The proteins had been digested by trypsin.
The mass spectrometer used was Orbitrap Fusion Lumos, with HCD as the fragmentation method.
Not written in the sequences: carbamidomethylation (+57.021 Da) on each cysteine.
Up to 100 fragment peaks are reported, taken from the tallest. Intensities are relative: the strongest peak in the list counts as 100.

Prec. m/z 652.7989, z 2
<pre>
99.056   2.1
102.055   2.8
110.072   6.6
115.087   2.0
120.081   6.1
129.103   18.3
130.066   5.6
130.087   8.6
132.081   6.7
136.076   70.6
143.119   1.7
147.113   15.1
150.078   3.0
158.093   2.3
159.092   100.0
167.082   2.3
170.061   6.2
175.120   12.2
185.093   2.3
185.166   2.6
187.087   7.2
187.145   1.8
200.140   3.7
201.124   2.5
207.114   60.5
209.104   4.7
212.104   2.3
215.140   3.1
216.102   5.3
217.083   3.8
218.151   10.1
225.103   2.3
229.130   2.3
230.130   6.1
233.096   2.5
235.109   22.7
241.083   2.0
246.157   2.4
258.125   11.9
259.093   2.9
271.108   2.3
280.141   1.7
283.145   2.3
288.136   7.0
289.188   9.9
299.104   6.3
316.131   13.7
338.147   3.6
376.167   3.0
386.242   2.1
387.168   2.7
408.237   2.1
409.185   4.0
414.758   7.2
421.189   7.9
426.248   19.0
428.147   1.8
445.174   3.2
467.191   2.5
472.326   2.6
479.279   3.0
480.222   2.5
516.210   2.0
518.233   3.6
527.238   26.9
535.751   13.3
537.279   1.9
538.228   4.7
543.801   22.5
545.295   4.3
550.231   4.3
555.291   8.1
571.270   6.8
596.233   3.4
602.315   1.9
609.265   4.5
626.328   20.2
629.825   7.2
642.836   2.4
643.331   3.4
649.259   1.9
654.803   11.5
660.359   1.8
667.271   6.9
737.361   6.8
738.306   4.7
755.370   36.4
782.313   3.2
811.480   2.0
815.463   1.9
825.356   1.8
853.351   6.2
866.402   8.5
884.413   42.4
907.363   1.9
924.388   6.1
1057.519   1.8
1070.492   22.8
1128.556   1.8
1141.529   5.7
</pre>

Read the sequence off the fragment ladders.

Converting the precursor at m/z 652.7989 (2+) to neutral mass gives 1303.583 Da.

Reading from the C-terminal end, the y series starts at water plus a proton (19.018):
y1 147.113: +128.095 = K
y2 218.151: +71.038 = A
y3 289.188: +71.037 = A
y4 426.248: +137.060 = H
y5 555.291: +129.043 = E
y6 626.328: +71.037 = A
y7 755.370: +129.042 = E
y8 884.413: +129.043 = E
y9 1070.492: +186.079 = W
y10 1141.529: +71.037 = A
Whole peptide (MH+) minus the last y ion: 163.06 = Y

Starting from a proton (1.007), the b series reads from the N-terminus:
b2 235.109: +234.102 = perhaps A + Y, or F + S, or H + P (order unknown)
b3 421.189: +186.080 = W
b4 550.231: +129.042 = E

YAWEEAEHAAK matches; calculated mass 1303.583 Da.

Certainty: 99%
Fragment matches: 147.113 is y1, 218.151 is y2, 289.188 is y3, 426.248 is y4, 555.291 is y5, 626.328 is y6, 755.370 is y7, 884.413 is y8, 1070.492 is y9, 535.751 is y9++, 1141.529 is y10, 571.270 is y10++, 235.109 is b2, 421.189 is b3, 550.231 is b4, 129.103 is y1-H2O, 130.087 is y1-NH3, 200.140 is y2-H2O, 201.124 is y2-NH3, 408.237 is y4-H2O, 537.279 is y5-H2O, 737.361 is y7-H2O, 866.402 is y8-H2O, 527.238 is y9-NH3++, 207.114 is a2, 209.104 is internal HA, 230.130 is internal AW-CO, 241.083 is internal EE-H2O, 258.125 is internal AW, 259.093 is internal EE, 280.141 is internal HAA, 288.136 is internal WE-CO, 316.131 is internal WE, 338.147 is internal AEH, 387.168 is internal AWE, 409.185 is internal AEHA, 445.174 is internal WEE, 467.191 is internal EAEH, 516.210 is internal AWEE, 102.055 is immonium E, 110.072 is immonium H, 136.076 is immonium Y, 159.092 is immonium W